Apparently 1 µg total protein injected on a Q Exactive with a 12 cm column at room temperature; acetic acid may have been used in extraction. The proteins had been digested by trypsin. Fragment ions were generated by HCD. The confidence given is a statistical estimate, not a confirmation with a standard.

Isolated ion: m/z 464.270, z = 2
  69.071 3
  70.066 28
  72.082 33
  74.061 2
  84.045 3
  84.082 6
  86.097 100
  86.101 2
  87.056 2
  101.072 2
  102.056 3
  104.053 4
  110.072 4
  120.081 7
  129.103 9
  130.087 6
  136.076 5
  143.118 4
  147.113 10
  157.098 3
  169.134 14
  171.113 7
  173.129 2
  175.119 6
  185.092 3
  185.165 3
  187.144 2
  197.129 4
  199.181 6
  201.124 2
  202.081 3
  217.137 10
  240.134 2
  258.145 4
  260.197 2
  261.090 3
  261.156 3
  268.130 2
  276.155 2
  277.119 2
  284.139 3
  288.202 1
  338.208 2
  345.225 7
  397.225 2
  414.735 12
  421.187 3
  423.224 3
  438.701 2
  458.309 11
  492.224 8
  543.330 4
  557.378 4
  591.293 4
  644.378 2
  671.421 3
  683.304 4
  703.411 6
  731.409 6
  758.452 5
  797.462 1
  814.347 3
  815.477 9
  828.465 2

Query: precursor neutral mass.
By the relation M = (m/z − 1.00728) × 2, M is 926.525 Da.

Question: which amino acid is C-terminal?
The residue is lysine (K).

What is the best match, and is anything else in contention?
VPSTPWIK
ID confidence: secure

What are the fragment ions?
y1 at 147.11, y2 at 260.20, y4 at 543.33, y5 at 644.38, y6 at 731.41, y7 at 828.47, y7^2 at 414.74, b2 at 197.13, y1-H2O at 129.10, y1-NH3 at 130.09, a2 at 169.13, internal-PS-CO at 157.10, internal-PS at 185.09, internal-PW at 284.14, internal-PWI at 397.23, imm(P) at 70.07, imm(V) at 72.08, imm(T) at 74.06, imm(K-NH3) at 84.08, imm(L/I) at 86.10
Looks chimeric with: LGSNVLGIR (2+, m/z 464.78): b2 at 171.11, y1 at 175.12, b3 at 258.15, y2 at 288.20, y3 at 345.23, y4 at 458.31, y5 at 557.38, y6 at 671.42, y7 at 758.45, y8 at 815.48